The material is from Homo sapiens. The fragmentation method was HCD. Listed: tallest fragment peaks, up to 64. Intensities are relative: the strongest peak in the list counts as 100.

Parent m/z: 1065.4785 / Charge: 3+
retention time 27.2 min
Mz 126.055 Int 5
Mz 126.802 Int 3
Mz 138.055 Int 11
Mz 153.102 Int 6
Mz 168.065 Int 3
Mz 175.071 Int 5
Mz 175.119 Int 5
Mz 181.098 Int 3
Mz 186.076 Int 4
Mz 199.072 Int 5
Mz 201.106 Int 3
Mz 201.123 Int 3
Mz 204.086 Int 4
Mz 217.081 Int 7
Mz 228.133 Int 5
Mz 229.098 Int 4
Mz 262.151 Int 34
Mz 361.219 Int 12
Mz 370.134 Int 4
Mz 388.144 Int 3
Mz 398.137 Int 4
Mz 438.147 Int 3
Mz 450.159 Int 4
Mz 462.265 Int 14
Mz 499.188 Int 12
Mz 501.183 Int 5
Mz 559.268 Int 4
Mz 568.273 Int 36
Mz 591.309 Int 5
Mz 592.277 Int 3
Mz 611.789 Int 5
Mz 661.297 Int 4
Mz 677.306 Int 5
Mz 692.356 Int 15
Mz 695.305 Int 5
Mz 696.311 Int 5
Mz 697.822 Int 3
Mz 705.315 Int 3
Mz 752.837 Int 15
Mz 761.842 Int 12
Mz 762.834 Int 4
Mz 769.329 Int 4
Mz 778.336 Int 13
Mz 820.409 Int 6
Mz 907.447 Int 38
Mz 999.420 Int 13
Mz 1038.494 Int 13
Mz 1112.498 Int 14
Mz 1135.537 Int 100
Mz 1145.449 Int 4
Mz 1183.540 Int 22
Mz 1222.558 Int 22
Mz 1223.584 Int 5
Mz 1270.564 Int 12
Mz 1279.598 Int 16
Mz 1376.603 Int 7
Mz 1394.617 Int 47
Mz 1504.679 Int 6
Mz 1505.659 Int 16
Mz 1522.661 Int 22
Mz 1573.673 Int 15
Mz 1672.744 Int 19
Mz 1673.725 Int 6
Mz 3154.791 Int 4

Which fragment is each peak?
175.119 y1 +R, 262.151 y2 +S, 361.219 y3 +V, 462.265 y4 +T, 591.309 y5 +E, 692.356 y6 +T, 820.409 y7 +Q, 907.447 y8 +S, 1038.494 y9 +M, 1135.537 y10 +P, 568.273 y10²⁺, 1222.558 y11 +S, 611.789 y11²⁺, 1279.598 y12 +G, 1394.617 y13 +N[Deamidated], 761.842 y14²⁺ +Q, 999.420 b9, 1112.498 b10 +L, 1183.540 b11 +A, 592.277 b11²⁺, 1270.564 b12 +S, 1573.673 b15 +SSE, 1672.744 b16 +V, 559.268 y10-H2O²⁺, 1376.603 y13-H2O, 1504.679 y14-H2O, 1505.659 y14-NH3, 752.837 y14-H2O²⁺, 778.336 b15-H2O²⁺, 175.071 a2, 199.072 int SE-H2O, 201.106 int PM-CO, 201.123 int TV, 217.081 int SE, 228.133 int VQ, 229.098 int PM, 388.144 int QN[Deamidated]GS

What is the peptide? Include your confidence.
DSPTFGEHQLASSSEVQN[Deamidated]GSPMSQTETVSR - almost certain, 99%

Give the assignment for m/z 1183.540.
Identity of m/z 1183.540: b11 - the first 11 residues (DSPTFGEHQLA), charge 1+.